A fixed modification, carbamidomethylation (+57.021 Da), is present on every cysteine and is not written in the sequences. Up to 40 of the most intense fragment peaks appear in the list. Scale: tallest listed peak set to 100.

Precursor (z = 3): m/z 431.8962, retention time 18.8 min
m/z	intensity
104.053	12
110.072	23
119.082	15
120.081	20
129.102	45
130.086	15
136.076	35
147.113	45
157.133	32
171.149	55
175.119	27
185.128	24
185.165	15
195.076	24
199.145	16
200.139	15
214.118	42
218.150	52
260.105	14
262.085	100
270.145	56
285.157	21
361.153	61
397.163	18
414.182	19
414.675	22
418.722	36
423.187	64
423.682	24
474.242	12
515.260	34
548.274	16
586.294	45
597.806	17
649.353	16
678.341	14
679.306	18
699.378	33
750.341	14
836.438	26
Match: VVMQHLAPNER [99%]
Mods: none | Molecular formula: C55H92N18O16S | Mass error: +0.6 ppm | Matched intensity: 31% | Backbone bonds with an ion: 7 of 10 | Protein match: L-lactate dehydrogenase (PSYICH_LOCUS23, A0A9P0CCN5) | Protein positions: 303-313 | Species: Psylliodes chrysocephalus | Observed mass: 1292.667 Da | Residues whose order the peaks leave open: M3-Q4, P8-E10
Ion assignments: 175.119 = y1, 515.260 = y4, 586.294 = y5, 699.378 = y6, 836.438 = y7, 418.722 = y7²⁺, 548.274 = y9²⁺, 597.806 = y10²⁺, 199.145 = b2, 474.242 = y8-NH3²⁺, 171.149 = a2, 397.163 = internal-MQH, 104.053 = imm(M), 110.072 = imm(H)

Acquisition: The sample was taken from Psylliodes chrysocephalus. The sample: material: whole body, adult females (pool of 4). The protein sample was treated with trypsin for digestion. Instrument = Q Exactive; fragmentation = HCD.